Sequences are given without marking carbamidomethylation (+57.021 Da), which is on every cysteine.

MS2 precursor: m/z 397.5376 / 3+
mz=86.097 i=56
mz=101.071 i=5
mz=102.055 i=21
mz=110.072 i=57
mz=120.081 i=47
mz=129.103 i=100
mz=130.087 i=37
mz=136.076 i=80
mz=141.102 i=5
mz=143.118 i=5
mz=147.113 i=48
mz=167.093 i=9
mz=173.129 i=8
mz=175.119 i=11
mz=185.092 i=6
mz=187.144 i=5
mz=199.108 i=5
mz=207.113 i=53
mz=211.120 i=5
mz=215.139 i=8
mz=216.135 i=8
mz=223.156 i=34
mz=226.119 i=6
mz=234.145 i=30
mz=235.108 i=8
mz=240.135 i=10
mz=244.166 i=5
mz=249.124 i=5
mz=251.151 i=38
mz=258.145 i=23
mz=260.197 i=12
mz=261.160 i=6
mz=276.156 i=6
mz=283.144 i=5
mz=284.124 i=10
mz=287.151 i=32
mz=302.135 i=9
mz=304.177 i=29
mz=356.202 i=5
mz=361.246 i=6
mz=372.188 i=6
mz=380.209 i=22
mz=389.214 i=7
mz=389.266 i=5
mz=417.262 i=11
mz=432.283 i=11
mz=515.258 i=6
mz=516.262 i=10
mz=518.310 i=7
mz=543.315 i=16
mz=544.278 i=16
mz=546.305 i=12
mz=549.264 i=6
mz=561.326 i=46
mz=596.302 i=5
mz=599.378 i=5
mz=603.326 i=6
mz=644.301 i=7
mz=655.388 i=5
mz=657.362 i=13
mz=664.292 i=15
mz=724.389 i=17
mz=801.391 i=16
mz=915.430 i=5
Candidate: KFNINS(+79.97)FLK
Probability correct: 0.98
Could also be: nothing close
Modified residues: phosphorylation on S6
Calculated mass: 1189.5897 Da
Precursor error: +1.1 ppm
Neutral mass: 1189.591 Da
Residues whose order the peaks leave open: K1-F2, I4-F7
Ion assignments:
mz=86.097 i=56 ion=imm(L/I)
mz=101.071 i=5 ion=n/a
mz=102.055 i=21 ion=n/a
mz=110.072 i=57 ion=n/a
mz=120.081 i=47 ion=imm(F)
mz=129.103 i=100 ion=y1-H2O
mz=130.087 i=37 ion=y1-NH3
mz=136.076 i=80 ion=n/a
mz=141.102 i=5 ion=n/a
mz=143.118 i=5 ion=n/a
mz=147.113 i=48 ion=y1
mz=167.093 i=9 ion=n/a
mz=173.129 i=8 ion=n/a
mz=175.119 i=11 ion=n/a
mz=185.092 i=6 ion=n/a
mz=187.144 i=5 ion=n/a
mz=199.108 i=5 ion=n/a
mz=207.113 i=53 ion=n/a
mz=211.120 i=5 ion=n/a
mz=215.139 i=8 ion=n/a
mz=216.135 i=8 ion=n/a
mz=223.156 i=34 ion=n/a
mz=226.119 i=6 ion=n/a
mz=234.145 i=30 ion=n/a
mz=235.108 i=8 ion=n/a
mz=240.135 i=10 ion=n/a
mz=244.166 i=5 ion=n/a
mz=249.124 i=5 ion=n/a
mz=251.151 i=38 ion=n/a
mz=258.145 i=23 ion=n/a
mz=260.197 i=12 ion=y2
mz=261.160 i=6 ion=n/a
mz=276.156 i=6 ion=n/a
mz=283.144 i=5 ion=n/a
mz=284.124 i=10 ion=n/a
mz=287.151 i=32 ion=n/a
mz=302.135 i=9 ion=n/a
mz=304.177 i=29 ion=n/a
mz=356.202 i=5 ion=n/a
mz=361.246 i=6 ion=n/a
mz=372.188 i=6 ion=n/a
mz=380.209 i=22 ion=n/a
mz=389.214 i=7 ion=n/a
mz=389.266 i=5 ion=n/a
mz=417.262 i=11 ion=n/a
mz=432.283 i=11 ion=n/a
mz=515.258 i=6 ion=n/a
mz=516.262 i=10 ion=n/a
mz=518.310 i=7 ion=n/a
mz=543.315 i=16 ion=n/a
mz=544.278 i=16 ion=n/a
mz=546.305 i=12 ion=n/a
mz=549.264 i=6 ion=n/a
mz=561.326 i=46 ion=n/a
mz=596.302 i=5 ion=n/a
mz=599.378 i=5 ion=n/a
mz=603.326 i=6 ion=n/a
mz=644.301 i=7 ion=n/a
mz=655.388 i=5 ion=n/a
mz=657.362 i=13 ion=n/a
mz=664.292 i=15 ion=n/a
mz=724.389 i=17 ion=n/a
mz=801.391 i=16 ion=y6
mz=915.430 i=5 ion=y7

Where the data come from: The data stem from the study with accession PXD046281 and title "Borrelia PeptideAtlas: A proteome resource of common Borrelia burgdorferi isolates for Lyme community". Material from Borreliella burgdorferi was analysed. The sample: run type: fraction series; strain: B31-5A4; extract: total proteome, high pH reversed-phase fractionation; fraction: fraction 10.